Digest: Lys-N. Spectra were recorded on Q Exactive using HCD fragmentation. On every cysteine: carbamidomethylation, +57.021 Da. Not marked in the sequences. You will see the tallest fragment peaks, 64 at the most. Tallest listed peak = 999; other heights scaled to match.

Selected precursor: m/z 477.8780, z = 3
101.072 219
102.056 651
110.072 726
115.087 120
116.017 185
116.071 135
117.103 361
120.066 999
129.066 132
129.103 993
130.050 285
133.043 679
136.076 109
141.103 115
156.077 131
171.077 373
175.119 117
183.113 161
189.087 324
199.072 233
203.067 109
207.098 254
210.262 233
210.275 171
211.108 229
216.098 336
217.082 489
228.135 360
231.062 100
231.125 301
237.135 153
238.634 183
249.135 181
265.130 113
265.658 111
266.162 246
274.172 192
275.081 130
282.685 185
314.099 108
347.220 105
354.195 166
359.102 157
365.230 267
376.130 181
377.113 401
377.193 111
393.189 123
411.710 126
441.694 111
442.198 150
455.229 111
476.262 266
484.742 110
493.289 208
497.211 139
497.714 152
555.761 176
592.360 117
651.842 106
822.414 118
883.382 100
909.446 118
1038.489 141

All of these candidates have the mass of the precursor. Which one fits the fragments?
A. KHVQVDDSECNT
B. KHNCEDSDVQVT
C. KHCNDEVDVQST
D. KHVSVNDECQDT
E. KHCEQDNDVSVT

A. The counts of b and y ions that match are 11 for A, 2 for B, 5 for C, 5 for D and 2 for E.

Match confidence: 0.99
Fragment ions: 120.066 y1+, 266.162 b2+, 365.230 b3+, 493.289 b4+, 592.360 b5+, 354.195 b6++, 822.414 b7+, 411.710 b7++, 909.446 b8+, 455.229 b8++, 1038.489 b9+, 102.056 y1-H2O+, 216.098 y2-H2O+, 217.082 y2-NH3+, 376.130 y3-H2O+, 377.113 y3-NH3+, 249.135 b2-NH3+, 347.220 b3-H2O+, 476.262 b4-NH3+, 238.634 b4-NH3++, 203.067 DS internal, 228.135 VQ internal, 231.062 DD internal, 237.135 HV internal, 275.081 CN internal, 101.072 imm Q, 110.072 imm H, 133.043 imm C(cam)